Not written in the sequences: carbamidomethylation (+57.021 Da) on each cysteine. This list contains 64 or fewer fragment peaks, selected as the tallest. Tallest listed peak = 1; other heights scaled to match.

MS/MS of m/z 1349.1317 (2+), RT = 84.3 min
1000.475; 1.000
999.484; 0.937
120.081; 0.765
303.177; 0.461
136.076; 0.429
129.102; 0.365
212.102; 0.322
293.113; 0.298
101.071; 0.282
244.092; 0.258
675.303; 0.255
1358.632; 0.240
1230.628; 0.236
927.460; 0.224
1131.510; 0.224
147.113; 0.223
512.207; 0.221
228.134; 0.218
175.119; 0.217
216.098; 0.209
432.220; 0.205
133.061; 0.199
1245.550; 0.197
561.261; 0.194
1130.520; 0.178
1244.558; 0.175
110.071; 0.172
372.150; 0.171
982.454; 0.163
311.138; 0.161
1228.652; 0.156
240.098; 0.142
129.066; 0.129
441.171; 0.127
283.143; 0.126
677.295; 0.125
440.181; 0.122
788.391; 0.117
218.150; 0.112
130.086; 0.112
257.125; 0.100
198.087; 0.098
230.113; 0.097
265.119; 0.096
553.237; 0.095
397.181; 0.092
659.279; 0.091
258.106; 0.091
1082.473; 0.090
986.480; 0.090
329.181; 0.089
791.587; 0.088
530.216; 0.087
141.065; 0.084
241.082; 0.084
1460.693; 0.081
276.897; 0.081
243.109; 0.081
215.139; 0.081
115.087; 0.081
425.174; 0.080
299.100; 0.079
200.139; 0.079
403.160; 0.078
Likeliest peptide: NKDQQSAFYEILNM(ox)PNLNEEQR (0.90)
Modified residues: oxidation on M14
Molecular formula: C114H177N33O41S
Calculated monoisotopic mass: 2696.2500 Da
Error: -0.4 ppm
Explained intensity: 34%
Cleavages seen: 7 of 21
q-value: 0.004
Protein's organism: Staphylococcus aureus
Measured neutral mass: 2696.249 Da
Cleavage: one end was not made by the enzyme
Assignments: y8 = 999.48; imm(F) = 120.08; y2 = 303.18; imm(Y) = 136.08; imm(Q) = 101.07; y5 = 675.30; y1 = 175.12; y3 = 432.22; y4 = 561.26; internal DQQ = 372.15; y8-NH3 = 982.45; internal FYE = 440.18; y6 = 788.39

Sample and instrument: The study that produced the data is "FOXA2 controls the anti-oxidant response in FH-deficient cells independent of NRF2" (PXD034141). Species sampled: Mus musculus. Experimental condition: strain: Fh1-/- clone 1 cell line; material: cells; genotype: Fh1 knockout; time: 48 hours culture; extract: RIME immunoprecipitation, on-bead tryptic digest. Proteolysis: trypsin. The fragmentation method was HCD, and the measurements were made on Q Exactive HF.